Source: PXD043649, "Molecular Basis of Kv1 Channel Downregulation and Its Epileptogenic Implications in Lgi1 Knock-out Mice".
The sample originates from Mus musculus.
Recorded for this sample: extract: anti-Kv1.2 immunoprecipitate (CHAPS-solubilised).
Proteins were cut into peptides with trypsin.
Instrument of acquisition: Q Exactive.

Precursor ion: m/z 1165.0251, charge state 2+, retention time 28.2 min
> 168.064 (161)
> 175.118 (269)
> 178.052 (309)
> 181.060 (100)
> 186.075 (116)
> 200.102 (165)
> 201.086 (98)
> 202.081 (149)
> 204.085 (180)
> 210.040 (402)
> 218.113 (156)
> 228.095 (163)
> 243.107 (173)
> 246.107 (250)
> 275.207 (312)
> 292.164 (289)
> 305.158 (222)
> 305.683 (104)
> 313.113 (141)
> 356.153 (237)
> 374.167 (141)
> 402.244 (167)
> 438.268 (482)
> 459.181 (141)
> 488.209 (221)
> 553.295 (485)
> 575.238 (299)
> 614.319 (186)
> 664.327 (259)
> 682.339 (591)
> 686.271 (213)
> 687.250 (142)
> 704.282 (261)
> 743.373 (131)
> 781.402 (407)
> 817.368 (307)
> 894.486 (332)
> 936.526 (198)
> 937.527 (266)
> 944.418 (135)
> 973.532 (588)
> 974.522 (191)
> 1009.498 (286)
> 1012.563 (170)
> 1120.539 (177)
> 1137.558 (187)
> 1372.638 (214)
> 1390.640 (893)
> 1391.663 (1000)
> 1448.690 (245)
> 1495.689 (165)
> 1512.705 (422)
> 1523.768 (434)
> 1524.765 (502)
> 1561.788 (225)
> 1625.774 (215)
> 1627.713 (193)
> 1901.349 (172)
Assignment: [+57.0215]-TSQNSELNNM[+15.9949]QDLVEDYKK (prob. 0.75)
Measured neutral mass: 2328.036 Da
Peak annotations: 275.207 -> y2, 438.268 -> y3, 553.295 -> y4, 682.339 -> y5, 781.402 -> y6, 894.486 -> y7, 1137.558 -> y9, 1512.705 -> y12, 1625.774 -> y13, 246.107 -> b2, 374.167 -> b3, 488.209 -> b4, 575.238 -> b5, 704.282 -> b6, 817.368 -> b7, 664.327 -> y5-18, 1120.539 -> y9-17, 1448.690 -> y12-64, 1495.689 -> y12-17, 1561.788 -> y13-64, 228.095 -> b2-18, 356.153 -> b3-18, 686.271 -> b6-18, 687.250 -> b6-17, 218.113 -> a2, 202.081 -> internal NS, 243.107 -> internal QN, 292.164 -> internal YK, 459.181 -> internal QNSE